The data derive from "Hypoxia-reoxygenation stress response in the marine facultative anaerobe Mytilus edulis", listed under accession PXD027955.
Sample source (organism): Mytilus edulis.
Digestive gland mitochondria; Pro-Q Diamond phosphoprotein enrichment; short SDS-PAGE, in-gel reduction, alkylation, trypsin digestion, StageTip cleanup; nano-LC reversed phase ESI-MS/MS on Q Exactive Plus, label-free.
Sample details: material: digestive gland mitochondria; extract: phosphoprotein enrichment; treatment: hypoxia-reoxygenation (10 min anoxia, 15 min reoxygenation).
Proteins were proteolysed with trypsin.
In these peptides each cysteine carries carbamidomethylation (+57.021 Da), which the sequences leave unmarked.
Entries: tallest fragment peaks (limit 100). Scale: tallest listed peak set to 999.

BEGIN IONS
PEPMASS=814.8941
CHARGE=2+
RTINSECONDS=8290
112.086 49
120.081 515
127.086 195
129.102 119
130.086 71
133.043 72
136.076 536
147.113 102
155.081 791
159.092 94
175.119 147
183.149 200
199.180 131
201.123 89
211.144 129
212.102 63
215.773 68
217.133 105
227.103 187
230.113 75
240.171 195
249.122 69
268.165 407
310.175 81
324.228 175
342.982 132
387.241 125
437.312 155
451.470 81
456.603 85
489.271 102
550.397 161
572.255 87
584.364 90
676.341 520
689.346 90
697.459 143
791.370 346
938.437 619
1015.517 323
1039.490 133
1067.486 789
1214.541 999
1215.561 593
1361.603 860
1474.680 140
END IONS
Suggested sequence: GPIFFEFDMEQIR (prob. 0.99)
Mods: none; Calculated mass: 1627.7705 Da; Mass error: +2.0 ppm; Bond coverage: 8 of 12; Species: Mytilus edulis; Order not fixed by the main ion series: G1-P2, M9-I12
Assignments:
mz,ion
175.12,y_1
676.34,y_5
791.37,y_6
938.44,y_7
1067.49,y_8
1214.54,y_9
1361.60,y_10
1474.68,y_11
155.08,b_2
268.17,b_3
127.09,a_2
240.17,a_3
183.15,internal-PI-CO
211.14,internal-PI
112.09,Imm-R-NH3
120.08,Imm-F